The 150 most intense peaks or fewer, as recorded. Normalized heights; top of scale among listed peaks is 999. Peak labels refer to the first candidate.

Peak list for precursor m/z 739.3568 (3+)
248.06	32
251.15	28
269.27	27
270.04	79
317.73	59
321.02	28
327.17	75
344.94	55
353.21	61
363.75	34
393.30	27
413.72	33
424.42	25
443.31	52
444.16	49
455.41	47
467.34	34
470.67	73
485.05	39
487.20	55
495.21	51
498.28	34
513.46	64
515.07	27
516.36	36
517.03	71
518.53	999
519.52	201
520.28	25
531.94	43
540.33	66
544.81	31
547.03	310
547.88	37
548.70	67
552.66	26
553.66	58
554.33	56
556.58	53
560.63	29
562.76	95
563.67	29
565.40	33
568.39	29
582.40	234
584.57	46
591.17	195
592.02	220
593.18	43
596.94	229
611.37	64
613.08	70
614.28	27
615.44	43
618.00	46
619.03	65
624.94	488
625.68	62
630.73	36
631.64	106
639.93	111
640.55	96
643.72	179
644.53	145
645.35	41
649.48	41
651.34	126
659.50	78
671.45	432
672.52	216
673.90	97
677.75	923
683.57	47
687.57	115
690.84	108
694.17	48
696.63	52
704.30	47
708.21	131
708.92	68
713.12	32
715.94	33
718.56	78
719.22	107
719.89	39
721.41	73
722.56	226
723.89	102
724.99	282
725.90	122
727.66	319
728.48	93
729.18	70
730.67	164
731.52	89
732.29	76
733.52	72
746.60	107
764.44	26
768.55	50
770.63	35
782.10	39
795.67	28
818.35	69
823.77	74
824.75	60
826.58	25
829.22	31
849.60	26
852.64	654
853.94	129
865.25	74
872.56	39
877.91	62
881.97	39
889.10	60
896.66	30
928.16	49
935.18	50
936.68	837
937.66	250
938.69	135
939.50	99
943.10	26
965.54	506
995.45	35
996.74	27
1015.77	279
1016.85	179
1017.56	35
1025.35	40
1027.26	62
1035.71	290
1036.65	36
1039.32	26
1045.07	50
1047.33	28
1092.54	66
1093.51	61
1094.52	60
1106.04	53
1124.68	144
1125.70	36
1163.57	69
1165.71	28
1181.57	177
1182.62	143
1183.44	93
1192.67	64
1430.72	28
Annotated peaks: nothing assigned
Call: no reliable match
Precursor neutral mass: 2215.049 Da

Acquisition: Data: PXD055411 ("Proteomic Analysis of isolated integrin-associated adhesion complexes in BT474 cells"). Derived from Homo sapiens. Spectrometer: LTQ FT. Fragment masses are of low resolution, good to about 0.5 m/z.